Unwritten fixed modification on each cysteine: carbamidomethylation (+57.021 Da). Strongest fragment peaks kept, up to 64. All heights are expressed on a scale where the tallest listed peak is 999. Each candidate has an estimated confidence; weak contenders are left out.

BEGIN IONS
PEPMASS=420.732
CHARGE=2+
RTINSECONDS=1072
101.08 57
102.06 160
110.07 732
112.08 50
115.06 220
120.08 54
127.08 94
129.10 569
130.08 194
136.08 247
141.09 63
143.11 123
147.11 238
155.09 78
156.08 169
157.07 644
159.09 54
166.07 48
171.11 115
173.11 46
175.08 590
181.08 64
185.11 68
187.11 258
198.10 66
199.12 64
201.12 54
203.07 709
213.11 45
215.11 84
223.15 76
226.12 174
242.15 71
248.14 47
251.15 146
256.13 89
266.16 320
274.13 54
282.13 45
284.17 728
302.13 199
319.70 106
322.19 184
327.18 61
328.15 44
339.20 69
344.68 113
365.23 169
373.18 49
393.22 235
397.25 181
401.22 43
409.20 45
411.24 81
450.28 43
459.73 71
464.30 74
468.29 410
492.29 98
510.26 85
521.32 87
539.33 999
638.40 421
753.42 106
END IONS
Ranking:
1. SDVAALHK [firm]
Mods: none
Elemental formula: C36H61N11O12
Share of listed intensity explained: 47%
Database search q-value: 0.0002
Species: Homo sapiens
Neutral mass: 839.449 Da
Peptide ends: one end was not made by the enzyme
Peak identities: 110.07 Imm-H | 203.07 b2 | 242.15 internal VAA | 266.16 y2-H2O | 284.17 y2 | 302.13 b3 | 319.70 y6++ | 322.19 internal ALH | 373.18 b4 | 393.22 internal AALH | 397.25 y3 | 468.29 y4 | 539.33 y5 | 638.40 y6 | 753.42 y7

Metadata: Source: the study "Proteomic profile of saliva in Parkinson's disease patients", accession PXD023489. The sample material stems from Homo sapiens. Recorded for this sample: material: saliva. Proteolysis: trypsin. The measurements were made on Q Exactive.